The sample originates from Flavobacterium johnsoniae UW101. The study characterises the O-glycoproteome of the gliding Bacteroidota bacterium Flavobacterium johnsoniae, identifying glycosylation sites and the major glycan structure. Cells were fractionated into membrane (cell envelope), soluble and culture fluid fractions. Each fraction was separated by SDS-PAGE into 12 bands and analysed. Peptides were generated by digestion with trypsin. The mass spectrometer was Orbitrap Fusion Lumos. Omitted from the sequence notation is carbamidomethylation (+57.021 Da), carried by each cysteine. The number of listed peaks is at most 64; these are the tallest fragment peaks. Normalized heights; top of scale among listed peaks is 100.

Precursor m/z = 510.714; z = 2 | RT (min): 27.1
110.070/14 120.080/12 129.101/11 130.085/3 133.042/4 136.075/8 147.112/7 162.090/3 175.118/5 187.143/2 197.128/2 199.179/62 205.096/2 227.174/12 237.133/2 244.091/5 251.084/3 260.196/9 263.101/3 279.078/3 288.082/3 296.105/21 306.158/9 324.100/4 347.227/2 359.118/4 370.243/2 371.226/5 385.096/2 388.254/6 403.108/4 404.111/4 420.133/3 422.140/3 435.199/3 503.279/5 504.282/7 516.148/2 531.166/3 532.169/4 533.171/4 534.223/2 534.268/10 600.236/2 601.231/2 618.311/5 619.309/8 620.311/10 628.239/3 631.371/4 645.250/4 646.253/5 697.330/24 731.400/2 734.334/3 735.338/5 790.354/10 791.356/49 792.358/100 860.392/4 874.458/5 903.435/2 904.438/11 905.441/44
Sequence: CYYVEMR
How sure: near certain
Alternative assignments: none close
Monoisotopic mass: 1019.4205 Da; Share of listed intensity explained: 16%; Cleavages seen: 6 of 6; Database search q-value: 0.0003; Protein: Phosphoenolpyruvate carboxylase (Fjoh_2806, A5FG47); Protein positions: 271-277; Organism: Flavobacterium johnsoniae; Observed mass: 1019.413 Da; Order not shown by the fragments: none
What each peak is: y5 697.33, a2 296.11, y4 534.27, y2 306.16, imm Y 136.08, y1 175.12, b2 324.10, y6 860.39, a1 133.04, y3 435.20